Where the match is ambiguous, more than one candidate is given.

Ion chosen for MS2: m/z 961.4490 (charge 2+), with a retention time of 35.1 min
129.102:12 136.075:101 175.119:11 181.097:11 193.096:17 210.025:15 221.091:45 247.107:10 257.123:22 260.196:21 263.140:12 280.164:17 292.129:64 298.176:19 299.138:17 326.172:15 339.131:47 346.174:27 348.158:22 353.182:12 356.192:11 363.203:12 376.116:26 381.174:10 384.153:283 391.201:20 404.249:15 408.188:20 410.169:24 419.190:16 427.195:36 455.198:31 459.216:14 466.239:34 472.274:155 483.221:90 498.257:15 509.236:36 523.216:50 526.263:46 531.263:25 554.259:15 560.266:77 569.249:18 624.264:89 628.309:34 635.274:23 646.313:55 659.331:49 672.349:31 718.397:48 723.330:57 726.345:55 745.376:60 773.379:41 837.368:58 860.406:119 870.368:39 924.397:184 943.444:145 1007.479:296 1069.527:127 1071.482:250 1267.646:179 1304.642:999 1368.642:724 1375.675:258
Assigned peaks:
m/z 1304.642: y12-CH4SO+
m/z 1368.642: y12+
m/z 1007.479: y9-CH4SO+
m/z 384.153: b3+
m/z 1375.675: y13-CH4SO+
m/z 1071.482: y9+
m/z 924.397: y8+
m/z 860.406: y8-CH4SO+
m/z 136.075: imm(Y)
m/z 483.221: b4+
m/z 624.264: y5+
m/z 560.266: y5-CH4SO+
m/z 837.368: y7+
m/z 723.330: y6+
m/z 646.313: int. PTVFSN
m/z 523.216: y4+
m/z 659.331: y6-CH4SO+
m/z 526.263: a5+
m/z 221.091: b2+
m/z 773.379: y7-CH4SO+
m/z 408.188: y3+
m/z 298.176: int. PTV
m/z 193.096: a2+
m/z 280.164: int. PTV-H2O
m/z 554.259: b5+
m/z 459.216: y4-CH4SO+
m/z 129.102: y1-H2O+
Interpretation: GYYVAPTVFSNVTDNM(ox)K
Estimated probability: 99%
Close rivals: nothing close
Modified residues: oxidation on M16; Monoisotopic mass: 1920.8928 Da; Intensity explained: 72%; Backbone bonds with an ion: 11 of 16; From protein: Aldehyde dehydrogenase domain-containing protein (PPAR00522_LOCUS17301, A0A7S0VE95); Order taken from the database: G1-Y2, P6-V8, N15-K17

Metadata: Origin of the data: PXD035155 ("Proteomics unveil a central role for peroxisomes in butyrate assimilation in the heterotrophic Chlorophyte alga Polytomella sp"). The sample originates from Polytomella sp. SAG 198.80. Sample details: strain: SAG 198.80; material: cells; medium: HBP medium with butyrate (1 gC/L); time: exponential growth phase. Enzyme: trypsin. Mass spectrometer used: Q Exactive HF.